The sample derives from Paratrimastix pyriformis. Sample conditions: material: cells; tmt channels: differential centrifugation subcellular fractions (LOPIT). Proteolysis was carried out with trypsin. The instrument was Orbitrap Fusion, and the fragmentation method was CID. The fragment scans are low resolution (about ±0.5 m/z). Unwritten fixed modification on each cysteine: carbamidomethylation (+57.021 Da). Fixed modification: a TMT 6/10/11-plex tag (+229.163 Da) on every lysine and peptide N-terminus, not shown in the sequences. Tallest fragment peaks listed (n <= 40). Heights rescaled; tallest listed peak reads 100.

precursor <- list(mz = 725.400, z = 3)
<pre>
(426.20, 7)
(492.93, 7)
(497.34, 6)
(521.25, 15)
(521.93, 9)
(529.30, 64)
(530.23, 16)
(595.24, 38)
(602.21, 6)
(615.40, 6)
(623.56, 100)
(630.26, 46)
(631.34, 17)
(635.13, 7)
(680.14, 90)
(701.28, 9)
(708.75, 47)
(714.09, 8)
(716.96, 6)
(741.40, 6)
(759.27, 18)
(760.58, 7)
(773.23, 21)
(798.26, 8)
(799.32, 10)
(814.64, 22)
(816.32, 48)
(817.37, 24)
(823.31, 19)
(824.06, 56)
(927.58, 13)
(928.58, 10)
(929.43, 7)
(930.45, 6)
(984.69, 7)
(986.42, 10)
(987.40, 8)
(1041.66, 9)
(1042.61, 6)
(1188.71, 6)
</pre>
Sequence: PVAGFLLGGFGLGETPQER
How sure: 99%
Molecular formula: C97[13C]4H157N24[15N]O28; Theoretical neutral mass: 2173.1734 Da; Bonds covered: 12 of 18; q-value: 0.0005; Protein: Queuine tRNA-ribosyltransferase accessory subunit 2 (PAPYR_5317, A0ABQ8UHU0); Protein's organism: Paratrimastix pyriformis; Residues the ladder does not order: P1-V2, G4-F5, P16-R19
Annotation: b11^2 (623.56), b12^2 (680.14), y4 (529.30), y7 (816.32), b13^2 (708.75), y5 (630.26), b10^2 (595.24), y7 M+1 (817.37), b15-H2O^2 or b6 (814.64), b14^2 (773.23), b15^2 (823.31), y6 (759.27), y5 M+1 (631.34), y4 M+1 (530.23), b9^2 (521.25), b7 (927.58), y9 (986.42), y7-NH3 (799.32), b7 M+1 (928.58), b9 (1041.66), b5 (701.28), y7-H2O (798.26), y9 M+1 (987.40), b8 (984.69), b2 (426.20), b10 (1188.71), b9 M+1 (1042.61), y6-H2O (741.40), y12-H2O^2 (615.40), b3 (497.34)